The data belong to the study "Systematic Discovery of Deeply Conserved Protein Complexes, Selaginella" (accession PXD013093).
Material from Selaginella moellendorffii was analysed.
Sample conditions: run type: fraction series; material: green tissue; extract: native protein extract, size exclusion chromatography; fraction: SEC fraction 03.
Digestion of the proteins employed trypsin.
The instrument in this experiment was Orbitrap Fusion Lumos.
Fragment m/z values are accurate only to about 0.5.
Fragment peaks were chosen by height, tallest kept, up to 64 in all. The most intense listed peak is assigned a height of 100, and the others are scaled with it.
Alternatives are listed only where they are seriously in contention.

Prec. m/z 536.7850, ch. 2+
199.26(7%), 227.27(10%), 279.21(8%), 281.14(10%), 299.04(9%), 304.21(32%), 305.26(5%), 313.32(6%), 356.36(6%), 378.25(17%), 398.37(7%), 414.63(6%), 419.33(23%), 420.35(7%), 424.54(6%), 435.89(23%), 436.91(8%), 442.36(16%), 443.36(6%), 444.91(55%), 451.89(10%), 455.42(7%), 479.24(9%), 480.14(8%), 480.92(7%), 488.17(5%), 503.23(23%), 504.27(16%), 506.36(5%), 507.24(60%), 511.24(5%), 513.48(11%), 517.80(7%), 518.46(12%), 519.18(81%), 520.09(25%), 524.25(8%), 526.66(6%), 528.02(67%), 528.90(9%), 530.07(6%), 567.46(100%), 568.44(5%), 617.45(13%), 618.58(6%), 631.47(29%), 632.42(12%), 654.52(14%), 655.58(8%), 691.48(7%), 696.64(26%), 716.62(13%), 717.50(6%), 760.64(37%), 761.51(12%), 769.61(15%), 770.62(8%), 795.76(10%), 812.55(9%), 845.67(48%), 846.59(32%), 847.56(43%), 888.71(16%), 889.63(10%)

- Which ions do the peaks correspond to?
  y2: 304.21
y3: 419.33
y5: 631.47
y6: 760.64
y7: 888.71
y7²⁺: 444.91
b3: 313.32
b4: 442.36
b6: 654.52
b7: 769.61
precursor-H2O²⁺: 528.02
y3 iso1: 420.35
b4 iso1: 443.36
y5 iso1: 632.42
y6 iso1: 761.51
b7 iso1: 770.62
y7 iso1: 889.63

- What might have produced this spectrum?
  LAQEVIDER
Certainty: 99%

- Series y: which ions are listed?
  y2, y3, y5, y6 and y7.